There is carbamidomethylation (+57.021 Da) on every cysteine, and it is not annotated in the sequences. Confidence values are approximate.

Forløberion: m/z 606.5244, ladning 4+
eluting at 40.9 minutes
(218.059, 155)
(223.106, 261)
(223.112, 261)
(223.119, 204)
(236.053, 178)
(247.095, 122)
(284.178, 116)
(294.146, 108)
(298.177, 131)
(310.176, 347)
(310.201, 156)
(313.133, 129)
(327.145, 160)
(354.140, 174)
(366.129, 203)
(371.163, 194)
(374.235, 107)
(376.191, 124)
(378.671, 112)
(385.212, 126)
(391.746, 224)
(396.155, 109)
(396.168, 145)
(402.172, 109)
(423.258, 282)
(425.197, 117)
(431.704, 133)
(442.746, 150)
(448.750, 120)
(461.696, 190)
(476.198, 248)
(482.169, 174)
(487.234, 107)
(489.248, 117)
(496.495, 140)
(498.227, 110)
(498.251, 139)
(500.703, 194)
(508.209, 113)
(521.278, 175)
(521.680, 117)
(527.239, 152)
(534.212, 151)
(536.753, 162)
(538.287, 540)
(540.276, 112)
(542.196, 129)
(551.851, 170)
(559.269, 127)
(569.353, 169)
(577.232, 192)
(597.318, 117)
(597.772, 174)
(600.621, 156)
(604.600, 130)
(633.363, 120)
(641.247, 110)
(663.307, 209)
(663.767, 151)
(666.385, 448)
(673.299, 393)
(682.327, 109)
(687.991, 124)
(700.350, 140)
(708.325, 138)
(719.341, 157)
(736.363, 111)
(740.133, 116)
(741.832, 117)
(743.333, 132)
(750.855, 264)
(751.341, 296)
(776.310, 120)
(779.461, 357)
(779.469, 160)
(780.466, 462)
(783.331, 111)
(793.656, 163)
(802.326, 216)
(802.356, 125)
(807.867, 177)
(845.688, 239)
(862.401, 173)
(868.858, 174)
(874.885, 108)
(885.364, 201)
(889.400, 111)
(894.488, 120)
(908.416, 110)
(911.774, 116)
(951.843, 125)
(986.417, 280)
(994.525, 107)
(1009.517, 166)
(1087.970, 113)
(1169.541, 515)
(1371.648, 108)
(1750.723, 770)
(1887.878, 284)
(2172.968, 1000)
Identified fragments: {"223.11": "a2+", "310.18": "y2+", "366.13": "b3+", "423.26": "y3+", "538.29": "y4+", "577.23": "b10++", "666.39": "y5+", "741.83": "y12-H2O++", "750.86": "y12++", "776.31": "b7+", "779.47": "y6+", "894.49": "y7+", "1009.52": "y8+", "1169.54": "y9+", "1371.65": "y11+", "2172.97": "y18+"}
Candidate: SYDATTHFETTCDDIKDIYK
Confidence: very strong
Other contenders: none found
Calculated mass: 2422.0635 Da
Bonds covered: 14 of 19
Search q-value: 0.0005
Precursor neutral mass: 2422.068 Da

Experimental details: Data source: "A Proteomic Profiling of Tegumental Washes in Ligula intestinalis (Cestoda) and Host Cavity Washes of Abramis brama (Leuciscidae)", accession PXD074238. Conditions of this sample: extract: PBS wash with protease inhibitors. Peptides were generated by digestion with trypsin. Analysis was carried out on timsTOF Pro.